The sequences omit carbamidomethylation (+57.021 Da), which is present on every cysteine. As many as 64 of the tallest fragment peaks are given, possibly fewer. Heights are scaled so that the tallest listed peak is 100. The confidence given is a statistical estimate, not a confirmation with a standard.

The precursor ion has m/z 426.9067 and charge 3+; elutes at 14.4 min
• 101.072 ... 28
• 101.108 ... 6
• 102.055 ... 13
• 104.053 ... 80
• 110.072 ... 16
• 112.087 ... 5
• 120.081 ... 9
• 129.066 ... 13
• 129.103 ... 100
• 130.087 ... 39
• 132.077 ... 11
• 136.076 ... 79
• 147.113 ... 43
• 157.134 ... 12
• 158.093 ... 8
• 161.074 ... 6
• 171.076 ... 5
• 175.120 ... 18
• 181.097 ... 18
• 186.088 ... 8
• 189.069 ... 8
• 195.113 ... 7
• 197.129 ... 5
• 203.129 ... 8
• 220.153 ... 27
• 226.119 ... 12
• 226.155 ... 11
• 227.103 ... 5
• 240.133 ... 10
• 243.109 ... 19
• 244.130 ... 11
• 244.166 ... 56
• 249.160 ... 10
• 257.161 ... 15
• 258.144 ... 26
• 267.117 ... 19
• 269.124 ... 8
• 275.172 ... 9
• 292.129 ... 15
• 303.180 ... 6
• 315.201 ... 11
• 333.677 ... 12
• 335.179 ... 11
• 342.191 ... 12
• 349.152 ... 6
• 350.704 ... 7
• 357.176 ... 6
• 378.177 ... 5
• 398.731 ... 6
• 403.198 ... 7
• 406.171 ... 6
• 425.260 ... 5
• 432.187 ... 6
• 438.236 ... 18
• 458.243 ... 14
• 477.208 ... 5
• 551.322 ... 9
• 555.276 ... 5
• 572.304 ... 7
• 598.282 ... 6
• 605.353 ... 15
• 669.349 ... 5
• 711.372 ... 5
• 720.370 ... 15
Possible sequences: {"KDKDQLLYQK": "99%"}
Molecular formula: C57H95N15O18
Share of listed intensity explained: 41%
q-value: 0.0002
Species: Plasmodium falciparum
Interpreted peaks:
immonium Q 101.072
a1 101.108
y1-H2O 129.103
y1-NH3 130.087
immonium Y 136.076
y1 147.113
b2-H2O 226.119
b2-NH3 227.103
b2 244.130
y2-H2O 257.161
y2-NH3 258.144
y2 275.172
internal DQL 357.176
y3 438.236
y4 551.322
b5-NH3 598.282
b6-NH3 711.372

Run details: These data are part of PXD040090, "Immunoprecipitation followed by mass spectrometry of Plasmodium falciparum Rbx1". The sample material stems from Plasmodium falciparum 3D7. Parasite lysates (NP-40) immunoprecipitated with Myc-Trap beads; eluates stacked on SDS-PAGE, in-gel trypsin digestion; LC-MS/MS on Q Exactive HF with HCD fragmentation. Recorded for this sample: genotype: episomal PfRbx1-myc expression; treatment: Myc-Trap immunoprecipitation; extract: anti-Myc immunoprecipitate eluate. Protease used: trypsin. Data were collected with HCD fragmentation on Q Exactive HF.